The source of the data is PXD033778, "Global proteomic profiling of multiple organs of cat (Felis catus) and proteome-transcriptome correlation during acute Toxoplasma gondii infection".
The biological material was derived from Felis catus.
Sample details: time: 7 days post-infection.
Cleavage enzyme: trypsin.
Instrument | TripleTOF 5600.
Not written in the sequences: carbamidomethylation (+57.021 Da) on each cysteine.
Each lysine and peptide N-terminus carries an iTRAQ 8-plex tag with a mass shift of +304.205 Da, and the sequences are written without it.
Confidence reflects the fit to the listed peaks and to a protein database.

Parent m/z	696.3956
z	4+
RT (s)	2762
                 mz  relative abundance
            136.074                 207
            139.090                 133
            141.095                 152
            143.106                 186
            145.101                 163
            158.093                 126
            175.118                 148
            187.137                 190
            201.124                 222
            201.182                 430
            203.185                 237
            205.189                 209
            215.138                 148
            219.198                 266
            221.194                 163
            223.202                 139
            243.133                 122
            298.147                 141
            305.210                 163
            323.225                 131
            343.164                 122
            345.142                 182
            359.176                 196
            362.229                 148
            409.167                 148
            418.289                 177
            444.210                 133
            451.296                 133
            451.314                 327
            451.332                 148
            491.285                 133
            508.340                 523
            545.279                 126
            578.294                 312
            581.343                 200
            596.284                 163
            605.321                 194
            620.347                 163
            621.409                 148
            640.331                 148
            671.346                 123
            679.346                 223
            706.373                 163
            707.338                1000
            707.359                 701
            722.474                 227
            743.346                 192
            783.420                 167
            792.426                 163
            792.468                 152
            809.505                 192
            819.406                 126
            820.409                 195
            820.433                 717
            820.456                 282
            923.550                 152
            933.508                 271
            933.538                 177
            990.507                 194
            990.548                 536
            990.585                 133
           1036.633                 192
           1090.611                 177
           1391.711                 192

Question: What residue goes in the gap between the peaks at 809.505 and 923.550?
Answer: The spacing comes out at 114.045. That corresponds to asparagine (N), residue mass 114.043.

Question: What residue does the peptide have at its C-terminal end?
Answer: Lysine (K)

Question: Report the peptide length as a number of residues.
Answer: 21 residues.

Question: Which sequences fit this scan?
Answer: GTDELLGVTDQVTIINSTLGK (prob. 0.99)

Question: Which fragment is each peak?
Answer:
820.43: b5
707.36: b4
990.55: b7
508.34: y2
451.31: y1
933.51: b6
722.47: y4
809.51: y5
1036.63: y7
345.14: internal-TDQ
923.55: y6
792.47: y5-NH3
362.23: b1
444.21: internal-VTDQ
343.16: internal-DQV

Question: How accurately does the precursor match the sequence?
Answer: The calculated value is m/z 696.3969, and the resulting error is -1.9 ppm.

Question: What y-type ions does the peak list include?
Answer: y1, y2, y4, y5, y6 and y7.

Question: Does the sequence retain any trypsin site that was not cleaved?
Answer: It has none.

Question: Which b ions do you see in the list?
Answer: b1, b4, b5, b6 and b7.